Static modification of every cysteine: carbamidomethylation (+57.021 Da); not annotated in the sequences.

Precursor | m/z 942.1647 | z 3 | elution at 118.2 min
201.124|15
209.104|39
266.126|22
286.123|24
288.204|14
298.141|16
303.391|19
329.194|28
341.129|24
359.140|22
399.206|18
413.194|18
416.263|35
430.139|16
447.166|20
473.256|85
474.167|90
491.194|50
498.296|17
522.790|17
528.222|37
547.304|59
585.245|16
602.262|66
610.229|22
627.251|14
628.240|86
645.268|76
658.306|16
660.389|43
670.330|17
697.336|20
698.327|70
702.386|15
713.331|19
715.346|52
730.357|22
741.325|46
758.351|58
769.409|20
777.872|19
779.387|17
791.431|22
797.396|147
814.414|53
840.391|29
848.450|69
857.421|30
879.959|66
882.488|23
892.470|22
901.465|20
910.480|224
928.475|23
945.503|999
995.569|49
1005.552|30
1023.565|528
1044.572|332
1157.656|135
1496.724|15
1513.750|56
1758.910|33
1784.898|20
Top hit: AHGFDGLVLIPTCDK(+43.01)IVPGMIMGALR
Certainty: tentative, 45%
Other candidates: AHGFDGLVLIPTCDK(+43.01)IVPGMIMGAIR [tentative, 45%]
The I/L forms fit the peaks equally well.
Identified fragments (best match):
201.124|15 "none"
209.104|39 "b2"
266.126|22 "b3"
286.123|24 "PGM internal"
288.204|14 "y2"
298.141|16 "none"
303.391|19 "none"
329.194|28 "none"
341.129|24 "PTC-18 internal"
359.140|22 "PTC internal"
399.206|18 "b8^2"
413.194|18 "b4"
416.263|35 "y4"
430.139|16 "none"
447.166|20 "CDK(+43.01) internal"
473.256|85 "y9^2"
474.167|90 "PTCD internal"
491.194|50 "none"
498.296|17 "none"
522.790|17 "y10^2"
528.222|37 "b5"
547.304|59 "y5"
585.245|16 "b6"
602.262|66 "none"
610.229|22 "none"
627.251|14 "none"
628.240|86 "none"
645.268|76 "PTCDK(+43.01) internal"
658.306|16 "none"
660.389|43 "y6"
670.330|17 "a7"
697.336|20 "none"
698.327|70 "b7"
702.386|15 "none"
713.331|19 "none"
715.346|52 "none"
730.357|22 "none"
741.325|46 "none"
758.351|58 "PTCDK(+43.01)I internal"
769.409|20 "none"
777.872|19 "none"
779.387|17 "b8-18"
791.431|22 "y7"
797.396|147 "b8"
814.414|53 "none"
840.391|29 "none"
848.450|69 "y8"
857.421|30 "none"
879.959|66 "none"
882.488|23 "a9"
892.470|22 "b9-18"
901.465|20 "y16^2"
910.480|224 "b9"
928.475|23 "y9-17"
945.503|999 "y9"
995.569|49 "a10"
1005.552|30 "b10-18"
1023.565|528 "b10"
1044.572|332 "y10"
1157.656|135 "y11"
1496.724|15 "b14"
1513.750|56 "none"
1758.910|33 "none"
1784.898|20 "y16-17"

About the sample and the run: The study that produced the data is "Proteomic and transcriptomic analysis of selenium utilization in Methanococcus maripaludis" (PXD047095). Taxonomy: Methanococcus maripaludis. The sample: strain: JJ (DSM 2067); genome: CP026606; material: cells; medium: McSe medium. Digestion protease: trypsin. Spectra were acquired by HCD fragmentation; the instrument was Q Exactive.